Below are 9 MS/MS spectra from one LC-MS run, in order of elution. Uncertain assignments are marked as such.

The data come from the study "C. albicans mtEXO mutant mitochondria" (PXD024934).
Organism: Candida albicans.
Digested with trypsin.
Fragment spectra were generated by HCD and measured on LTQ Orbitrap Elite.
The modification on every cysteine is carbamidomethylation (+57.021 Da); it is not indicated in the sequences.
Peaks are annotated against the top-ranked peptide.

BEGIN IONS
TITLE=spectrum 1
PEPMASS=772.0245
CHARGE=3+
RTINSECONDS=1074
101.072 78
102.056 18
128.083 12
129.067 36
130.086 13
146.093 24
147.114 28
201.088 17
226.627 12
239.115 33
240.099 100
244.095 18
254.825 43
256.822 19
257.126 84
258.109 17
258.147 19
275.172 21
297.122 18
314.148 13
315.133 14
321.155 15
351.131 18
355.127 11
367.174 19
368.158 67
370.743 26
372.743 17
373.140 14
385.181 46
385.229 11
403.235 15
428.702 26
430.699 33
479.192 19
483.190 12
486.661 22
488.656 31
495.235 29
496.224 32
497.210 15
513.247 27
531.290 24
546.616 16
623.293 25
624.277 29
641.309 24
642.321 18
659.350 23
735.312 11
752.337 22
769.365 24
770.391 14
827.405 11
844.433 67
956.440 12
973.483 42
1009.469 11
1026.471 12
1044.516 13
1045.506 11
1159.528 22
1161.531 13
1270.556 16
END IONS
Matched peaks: 101.072 = a1 | 102.056 = E immonium | 130.086 = y1-NH3 | 147.114 = y1 | 201.088 = int AE | 239.115 = b2-H2O | 240.099 = b2-NH3 | 244.095 = int QD | 257.126 = b2 | 258.109 = int QE | 258.147 = y2-NH3 | 275.172 = y2 | 314.148 = int GQQ | 315.133 = int QDA | 355.127 = int EQD-H2O | 367.174 = b3-H2O | 368.158 = b3-NH3 | 373.140 = int EQD | 385.181 = b3 | 403.235 = y3 | 495.235 = b4-H2O | 496.224 = b4-NH3 | 513.247 = b4 | 531.290 = y4 | 623.293 = b5-H2O | 624.277 = b5-NH3 | 641.309 = b5 | 642.321 = y5-NH3 | 659.350 = y5 | 752.337 = b6-NH3 | 769.365 = b6 | 770.391 = y6-NH3 | 827.405 = y7-NH3 | 844.433 = y7 | 956.440 = y8-NH3 | 973.483 = y8 | 1026.471 = b8 | 1044.516 = y9 | 1159.528 = y10 | 1270.556 = y11-NH3
Top hit: QQQQQQQEQDAEGQQQQQK via the M+1 peak
Estimated probability: 99%

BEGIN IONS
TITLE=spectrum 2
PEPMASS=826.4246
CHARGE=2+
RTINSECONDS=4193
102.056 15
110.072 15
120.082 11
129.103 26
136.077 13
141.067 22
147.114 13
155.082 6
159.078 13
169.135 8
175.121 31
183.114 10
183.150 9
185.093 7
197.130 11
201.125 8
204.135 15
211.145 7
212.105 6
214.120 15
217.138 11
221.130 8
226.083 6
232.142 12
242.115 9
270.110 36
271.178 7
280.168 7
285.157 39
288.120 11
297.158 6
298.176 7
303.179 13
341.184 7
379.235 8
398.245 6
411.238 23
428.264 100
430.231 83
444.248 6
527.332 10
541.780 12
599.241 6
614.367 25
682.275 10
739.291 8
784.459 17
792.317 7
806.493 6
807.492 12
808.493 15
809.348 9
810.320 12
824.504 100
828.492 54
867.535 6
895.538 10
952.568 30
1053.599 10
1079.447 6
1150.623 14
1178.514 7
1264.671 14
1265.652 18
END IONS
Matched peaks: 102.056 = E immonium | 141.067 = b2-H2O | 159.078 = b2 | 169.135 = int VP-CO | 175.121 = y1 | 183.114 = int IS-H2O | 183.150 = int PI-CO | 197.130 = int VP | 201.125 = int IS | 211.145 = int PI | 232.142 = y2 | 270.110 = b3-H2O | 280.168 = int PIS-H2O | 288.120 = b3 | 298.176 = int PIS | 411.238 = y4-NH3 | 428.264 = y4 | 527.332 = y5 | 599.241 = b6 | 614.367 = y6 | 682.275 = b7-H2O | 739.291 = b8-H2O | 806.493 = y8-H2O | 807.492 = y8-NH3 | 810.320 = b9-H2O | 824.504 = y8 | 895.538 = y9 | 952.568 = y10 | 1053.599 = y11 | 1150.623 = y12-H2O | 1265.652 = y13
Top hit: GTEVN(-nh3)DTGAPISVPVGR
Estimated probability: 75%

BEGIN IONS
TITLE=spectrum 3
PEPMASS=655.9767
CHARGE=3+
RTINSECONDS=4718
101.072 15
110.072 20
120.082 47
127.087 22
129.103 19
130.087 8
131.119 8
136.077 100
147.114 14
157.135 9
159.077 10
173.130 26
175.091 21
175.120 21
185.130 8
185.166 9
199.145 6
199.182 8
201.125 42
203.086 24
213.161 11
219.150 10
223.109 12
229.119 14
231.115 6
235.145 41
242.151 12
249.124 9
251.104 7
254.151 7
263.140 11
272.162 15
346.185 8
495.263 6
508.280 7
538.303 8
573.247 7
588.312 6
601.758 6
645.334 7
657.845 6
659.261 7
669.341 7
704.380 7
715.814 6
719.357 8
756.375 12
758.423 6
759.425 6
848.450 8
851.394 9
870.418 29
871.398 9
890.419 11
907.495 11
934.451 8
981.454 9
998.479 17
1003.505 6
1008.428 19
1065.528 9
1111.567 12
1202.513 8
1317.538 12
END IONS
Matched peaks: 110.072 = H immonium | 136.077 = Y immonium | 175.120 = y1 | 235.145 = a2 | 254.151 = int SAL-H2O | 263.140 = b2 | 272.162 = int SAL | 346.185 = y3 | 573.247 = y9²⁺ | 588.312 = y5 | 601.758 = y10²⁺ | 715.814 = y12²⁺ | 719.357 = y6 | 851.394 = y15²⁺ | 1008.428 = y8 | 1202.513 = y10 | 1317.538 = y11
Top hit: VYSALIDGHCEMLENGR via the M+2 peak
Estimated probability: 99%

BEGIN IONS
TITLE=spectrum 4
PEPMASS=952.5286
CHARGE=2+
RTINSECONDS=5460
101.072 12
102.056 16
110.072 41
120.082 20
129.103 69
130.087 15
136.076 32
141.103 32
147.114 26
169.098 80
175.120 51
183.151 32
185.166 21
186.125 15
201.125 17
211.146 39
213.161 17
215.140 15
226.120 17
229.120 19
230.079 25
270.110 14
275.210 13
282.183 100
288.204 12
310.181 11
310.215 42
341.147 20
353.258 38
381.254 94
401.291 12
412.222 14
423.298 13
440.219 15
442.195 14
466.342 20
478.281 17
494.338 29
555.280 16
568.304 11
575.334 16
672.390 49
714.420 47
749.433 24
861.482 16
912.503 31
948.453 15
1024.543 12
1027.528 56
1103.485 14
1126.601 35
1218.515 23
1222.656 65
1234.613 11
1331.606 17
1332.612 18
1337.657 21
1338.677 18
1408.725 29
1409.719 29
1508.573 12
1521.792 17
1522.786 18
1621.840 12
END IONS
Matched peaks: 102.056 = E immonium | 120.082 = F immonium | 129.103 = y1-H2O | 130.087 = y1-NH3 | 136.076 = Y immonium | 141.103 = a2 | 147.114 = y1 | 169.098 = b2 | 275.210 = y2 | 282.183 = b3 | 310.215 = int PIV | 341.147 = int PEN | 353.258 = a4 | 381.254 = b4 | 423.298 = int PIVI | 440.219 = int PENV | 466.342 = a5 | 494.338 = b5 | 714.420 = y6 | 861.482 = y7 | 1024.543 = y8 | 1222.656 = y10 | 1408.725 = y12 | 1409.719 = y12 13C | 1521.792 = y13 | 1522.786 = y13 13C
Top hit: APIVIADPTYFPENVKK via the M+2 peak
Estimated probability: 99%

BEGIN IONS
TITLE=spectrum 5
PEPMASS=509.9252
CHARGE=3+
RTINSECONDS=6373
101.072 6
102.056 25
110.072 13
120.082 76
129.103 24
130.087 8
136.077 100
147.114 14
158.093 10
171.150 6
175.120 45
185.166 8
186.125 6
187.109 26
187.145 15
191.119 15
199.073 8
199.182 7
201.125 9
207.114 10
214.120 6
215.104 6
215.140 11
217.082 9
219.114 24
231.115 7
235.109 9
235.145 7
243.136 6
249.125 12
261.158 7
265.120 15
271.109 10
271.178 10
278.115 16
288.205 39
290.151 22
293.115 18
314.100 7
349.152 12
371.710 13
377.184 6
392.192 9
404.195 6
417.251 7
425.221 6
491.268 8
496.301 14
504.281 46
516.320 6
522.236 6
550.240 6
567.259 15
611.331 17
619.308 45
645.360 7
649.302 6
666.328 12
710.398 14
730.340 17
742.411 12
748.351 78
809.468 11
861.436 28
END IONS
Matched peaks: 102.056 = E immonium | 120.082 = F immonium | 136.077 = Y immonium | 158.093 = y1-NH3 | 175.120 = y1 | 186.125 = int NV-CO | 191.119 = a2 | 199.073 = int SE-H2O | 207.114 = int AY-CO | 214.120 = int NV | 215.140 = int LE-CO | 217.082 = int SE | 219.114 = b2 | 235.109 = int AY | 243.136 = int LE | 271.178 = y2-NH3 | 278.115 = int YN | 288.205 = y2 | 290.151 = b3 | 349.152 = int AYN | 377.184 = int YNV | 417.251 = y3 | 504.281 = y4 | 567.259 = b5 | 619.308 = y5 | 649.302 = b6-NH3 | 666.328 = b6 | 730.340 = y6-H2O | 748.351 = y6 | 861.436 = y7
Top hit: FAAYNVLEDSELR via the M+1 peak
Estimated probability: 99%

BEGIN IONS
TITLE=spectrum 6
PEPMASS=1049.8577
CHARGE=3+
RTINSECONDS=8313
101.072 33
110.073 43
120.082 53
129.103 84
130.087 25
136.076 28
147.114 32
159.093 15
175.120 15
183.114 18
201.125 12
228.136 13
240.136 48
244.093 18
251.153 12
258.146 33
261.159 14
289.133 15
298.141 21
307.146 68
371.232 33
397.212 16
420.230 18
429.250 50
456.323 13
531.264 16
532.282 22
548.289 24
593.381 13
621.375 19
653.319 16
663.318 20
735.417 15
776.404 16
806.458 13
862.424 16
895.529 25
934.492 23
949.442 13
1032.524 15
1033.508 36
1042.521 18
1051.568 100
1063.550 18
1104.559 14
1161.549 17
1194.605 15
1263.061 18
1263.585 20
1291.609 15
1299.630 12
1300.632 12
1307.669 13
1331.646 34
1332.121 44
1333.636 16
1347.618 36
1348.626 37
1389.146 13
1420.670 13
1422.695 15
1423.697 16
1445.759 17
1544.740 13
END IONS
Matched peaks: 101.072 = Q immonium | 110.073 = H immonium | 120.082 = F immonium | 129.103 = y1-H2O | 130.087 = y1-NH3 | 147.114 = y1 | 183.114 = int TV-H2O | 201.125 = int TV | 240.136 = b3-H2O | 244.093 = int DQ | 251.153 = int LH | 258.146 = b3 | 289.133 = y2-H2O | 307.146 = y2 | 371.232 = b4 | 420.230 = y3 | 531.264 = y4-NH3 | 532.282 = b10²⁺ | 548.289 = y4 | 593.381 = a6 | 621.375 = b6 | 663.318 = y5 | 735.417 = b7 | 776.404 = y6 | 806.458 = b8 | 862.424 = y14²⁺ | 1032.524 = y8 | 1063.550 = b10 | 1161.549 = y9 | 1194.605 = b11 | 1299.630 = b23²⁺ | 1307.669 = b12 | 1347.618 = y11 | 1348.626 = y11 13C | 1422.695 = b13 | 1423.697 = b13 13C | 1544.740 = y26²⁺
Top hit: GTVLLHNAQEMLDFTKGEEQQLDQLCK via the M+2 peak
Estimated probability: 98%

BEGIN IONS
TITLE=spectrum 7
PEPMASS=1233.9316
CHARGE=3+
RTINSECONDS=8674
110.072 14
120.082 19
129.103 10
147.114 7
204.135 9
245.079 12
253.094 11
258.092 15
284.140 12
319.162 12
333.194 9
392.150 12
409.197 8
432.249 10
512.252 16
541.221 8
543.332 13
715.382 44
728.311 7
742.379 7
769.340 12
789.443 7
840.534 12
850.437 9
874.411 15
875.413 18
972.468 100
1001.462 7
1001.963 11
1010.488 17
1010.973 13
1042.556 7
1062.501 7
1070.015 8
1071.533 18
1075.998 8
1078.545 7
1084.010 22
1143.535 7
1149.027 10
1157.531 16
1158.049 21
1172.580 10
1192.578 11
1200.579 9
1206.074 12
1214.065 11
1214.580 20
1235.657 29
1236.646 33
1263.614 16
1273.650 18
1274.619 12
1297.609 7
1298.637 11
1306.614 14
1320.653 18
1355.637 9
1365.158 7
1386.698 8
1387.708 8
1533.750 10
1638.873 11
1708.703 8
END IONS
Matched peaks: 110.072 = H immonium | 120.082 = F immonium | 129.103 = y1-H2O | 147.114 = y1 | 204.135 = y2 | 253.094 = b2 | 258.092 = int PC | 284.140 = int PW | 319.162 = y3 | 409.197 = b3 | 432.249 = y4 | 512.252 = int PWLD | 715.382 = y6 | 769.340 = int PCPWLD | 789.443 = b7 | 874.411 = b17²⁺ | 875.413 = y7 | 972.468 = y8 | 1001.462 = b20-H2O²⁺ | 1001.963 = b20-NH3²⁺ | 1010.488 = b20²⁺ | 1071.533 = y9 | 1075.998 = y19-H2O²⁺ | 1078.545 = b10 | 1084.010 = b21²⁺ | 1149.027 = b22-NH3²⁺ | 1157.531 = b22²⁺ | 1172.580 = y10 | 1192.578 = b11 | 1214.065 = b23²⁺ | 1263.614 = b12 | 1273.650 = y11 | 1306.614 = b25-NH3²⁺ | 1320.653 = b13 | 1355.637 = b26-H2O²⁺ | 1386.698 = y12 | 1387.708 = y12 13C | 1533.750 = y13
Top hit: HDRPGLLSMANAGPNTN(deam)GSQFFITTVPCPWLDGK
Estimated probability: 85%
Could also be: HDRPGLLSMANAGPN(deam)TNGSQFFITTVPCPWLDGK - 10%
Positional isomers that this scan does not fully resolve.

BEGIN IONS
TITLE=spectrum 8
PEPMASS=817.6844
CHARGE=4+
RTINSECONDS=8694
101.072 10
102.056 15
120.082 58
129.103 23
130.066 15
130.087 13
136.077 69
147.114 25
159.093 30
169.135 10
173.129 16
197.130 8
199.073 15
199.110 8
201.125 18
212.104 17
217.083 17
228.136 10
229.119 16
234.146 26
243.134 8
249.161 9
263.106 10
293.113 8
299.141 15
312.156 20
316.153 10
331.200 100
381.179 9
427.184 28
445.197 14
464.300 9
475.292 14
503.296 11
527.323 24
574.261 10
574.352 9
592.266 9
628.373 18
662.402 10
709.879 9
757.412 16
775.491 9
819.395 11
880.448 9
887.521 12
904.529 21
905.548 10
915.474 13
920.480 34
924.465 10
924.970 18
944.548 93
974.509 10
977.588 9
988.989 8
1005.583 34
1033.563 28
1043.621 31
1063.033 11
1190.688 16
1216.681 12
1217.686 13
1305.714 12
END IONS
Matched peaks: 102.056 = E immonium | 129.103 = y1-H2O | 130.087 = y1-NH3 | 136.077 = Y immonium | 147.114 = y1 | 159.093 = W immonium | 169.135 = int PV-CO | 173.129 = int SI-CO | 197.130 = int PV | 199.073 = int DT-H2O | 199.110 = int PT | 201.125 = int SI | 212.104 = int PN | 217.083 = int DT | 234.146 = y2 | 243.134 = int LE | 293.113 = int YE | 331.200 = y3 | 464.300 = b4 | 503.296 = b9²⁺ | 527.323 = y5 | 628.373 = y6 | 662.402 = b6 | 757.412 = y7 | 775.491 = b7 | 880.448 = b16-NH3²⁺ | 904.529 = b8 | 915.474 = b17-H2O²⁺ | 920.480 = y8 | 924.465 = b17²⁺ | 924.970 = b17²⁺ 13C | 977.588 = a9 | 1005.583 = b9 | 1033.563 = y9 | 1216.681 = b11 | 1217.686 = b11 13C
Top hit: RPPLPTLETPNWSADTAVSSILYETPVPSK via the M+1 peak
Estimated probability: 98%

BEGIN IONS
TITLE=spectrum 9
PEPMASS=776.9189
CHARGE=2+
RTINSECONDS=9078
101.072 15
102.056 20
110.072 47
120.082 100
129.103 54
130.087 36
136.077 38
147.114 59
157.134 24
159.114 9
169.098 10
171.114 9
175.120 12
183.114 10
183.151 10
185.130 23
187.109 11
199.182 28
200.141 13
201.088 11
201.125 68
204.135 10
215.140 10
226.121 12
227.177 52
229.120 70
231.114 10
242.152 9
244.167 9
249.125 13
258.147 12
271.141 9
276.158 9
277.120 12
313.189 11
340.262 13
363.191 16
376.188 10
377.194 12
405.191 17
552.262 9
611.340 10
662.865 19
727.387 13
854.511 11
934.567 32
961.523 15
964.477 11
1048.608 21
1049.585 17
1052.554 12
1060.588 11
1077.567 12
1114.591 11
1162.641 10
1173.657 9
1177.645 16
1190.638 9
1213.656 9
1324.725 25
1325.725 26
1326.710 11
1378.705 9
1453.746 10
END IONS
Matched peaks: no assignments
Top hit: no confident match